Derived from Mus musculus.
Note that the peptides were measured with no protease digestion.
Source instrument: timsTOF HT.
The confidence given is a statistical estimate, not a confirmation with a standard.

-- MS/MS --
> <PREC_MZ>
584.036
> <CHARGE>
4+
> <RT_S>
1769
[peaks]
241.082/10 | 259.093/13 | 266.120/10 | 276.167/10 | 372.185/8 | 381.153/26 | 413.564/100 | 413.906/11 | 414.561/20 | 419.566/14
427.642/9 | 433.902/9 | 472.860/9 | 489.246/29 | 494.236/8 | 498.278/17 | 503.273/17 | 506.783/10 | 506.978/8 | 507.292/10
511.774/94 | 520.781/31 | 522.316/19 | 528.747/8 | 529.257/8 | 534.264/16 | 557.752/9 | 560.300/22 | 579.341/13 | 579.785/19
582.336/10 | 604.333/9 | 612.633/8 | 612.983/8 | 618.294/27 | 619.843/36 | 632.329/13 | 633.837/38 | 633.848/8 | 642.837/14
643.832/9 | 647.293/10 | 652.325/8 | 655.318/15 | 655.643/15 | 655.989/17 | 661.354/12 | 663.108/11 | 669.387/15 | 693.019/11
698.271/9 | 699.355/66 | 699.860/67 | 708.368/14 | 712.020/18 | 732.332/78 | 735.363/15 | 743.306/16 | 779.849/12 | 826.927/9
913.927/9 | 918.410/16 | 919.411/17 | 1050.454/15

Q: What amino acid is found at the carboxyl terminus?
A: Tyrosine [Y].

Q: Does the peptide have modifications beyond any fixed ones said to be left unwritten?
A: None to report.

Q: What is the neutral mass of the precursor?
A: Evaluating 4 × (m/z − 1.00728) gives 2332.115 Da.

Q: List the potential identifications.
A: EEIFKKAGHPFMWNEHLGY, 99%

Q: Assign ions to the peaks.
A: 489.25 [y4] | 618.29 [y5] | 732.33 [y6] | 918.41 [y7] | 647.29 [y10 2+] | 779.85 [y13 2+] | 735.36 [y18 3+] | 259.09 [b2] | 520.78 [b9 2+] | 642.84 [b11 2+] | 708.37 [b12 2+] | 241.08 [b2-H2O] | 511.77 [b9-H2O 2+] | 560.30 [b10-H2O 2+] | 633.84 [b11-H2O 2+] | 699.36 [b12-H2O 2+] | 381.15 [int. NEH] | 494.24 [int. NEHL] | 699.86 [b12-H2O 2+ iso1] | 919.41 [y7 iso1]

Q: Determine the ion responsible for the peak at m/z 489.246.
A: The signal at m/z 489.246 is annotated y4: the last 4 residues (HLGY), charge 1+.

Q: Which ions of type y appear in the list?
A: y4, y5, y6, y7, y10, y13 and y18.

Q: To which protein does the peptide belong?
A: Creatine kinase M-type (Ckm, P07310), residues 261 to 279.